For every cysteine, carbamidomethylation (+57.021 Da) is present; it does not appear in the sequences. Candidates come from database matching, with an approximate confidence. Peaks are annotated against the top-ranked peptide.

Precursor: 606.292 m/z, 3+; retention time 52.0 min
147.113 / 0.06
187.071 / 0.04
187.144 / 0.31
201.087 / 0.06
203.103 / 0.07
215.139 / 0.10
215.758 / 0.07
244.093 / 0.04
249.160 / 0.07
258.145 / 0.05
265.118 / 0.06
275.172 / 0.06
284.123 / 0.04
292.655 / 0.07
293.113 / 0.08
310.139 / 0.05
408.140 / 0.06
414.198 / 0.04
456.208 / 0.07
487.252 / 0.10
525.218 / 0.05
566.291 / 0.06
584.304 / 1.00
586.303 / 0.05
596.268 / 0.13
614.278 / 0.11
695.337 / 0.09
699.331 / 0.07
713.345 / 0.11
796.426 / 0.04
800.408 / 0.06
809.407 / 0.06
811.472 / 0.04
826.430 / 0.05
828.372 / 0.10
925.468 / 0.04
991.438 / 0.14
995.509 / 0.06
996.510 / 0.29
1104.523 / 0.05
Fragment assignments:
| m/z | ion |
|---|---|
| 147.113 | y1 +K |
| 275.172 | y2 +Q |
| 487.252 | y4 +PD |
| 584.304 | y5 +P |
| 292.655 | y5++ |
| 699.331 | y6 +D |
| 828.372 | y7 +E |
| 991.438 | y8 +Y |
| 1104.523 | y9 +L |
| 201.087 | b2 +EA |
| 614.278 | b7 |
| 713.345 | b8 +V |
| 826.430 | b9 +L |
| 258.145 | y2-NH3 |
| 566.291 | y5-H2O |
| 596.268 | b7-H2O |
| 695.337 | b8-H2O |
| 187.071 | GE internal |
| 244.093 | DQ internal |
| 265.118 | YE-CO internal |
| 293.113 | YE internal |
| 310.139 | DPP internal |
| 408.140 | YED internal |
Candidates, best first: {"EAVGEGAVLYEDPPDQK": "99%"}
Bond coverage: 10 of 16
Source protein: DNA repair nuclease/redox regulator APEX1 (APEX1, P23196)
Observed mass: 1815.854 Da
Stretches of unproven order: E1-A2, V3-A7, P14-D15

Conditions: The sample was obtained from Bos taurus. The sample: material: testes parenchyma. Protease: trypsin. For these measurements the instrument was Q Exactive and fragmentation was done by HCD.